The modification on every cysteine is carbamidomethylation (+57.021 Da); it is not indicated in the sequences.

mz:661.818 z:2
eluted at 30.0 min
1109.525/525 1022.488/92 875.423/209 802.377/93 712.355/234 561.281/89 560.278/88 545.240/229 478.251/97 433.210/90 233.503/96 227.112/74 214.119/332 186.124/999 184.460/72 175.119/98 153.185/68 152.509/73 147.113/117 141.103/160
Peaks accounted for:
ion	m/z
y1	147.113
a2	186.124
b2	214.119
y4	478.251
internal FYSF	545.240
y6	712.355
y7	875.423
y8	1022.488
y9	1109.525
Potential peptides: {"NVSFYSFTTEK": 0.99}
PTMs: none
Calculated mass: 1321.6190 Da
Intensity explained: 74%
Bonds covered: 6 of 10

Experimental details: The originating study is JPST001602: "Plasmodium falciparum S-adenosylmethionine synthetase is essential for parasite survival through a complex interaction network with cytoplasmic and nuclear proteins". Digestion of the proteins employed trypsin. Fragmentation method: HCD.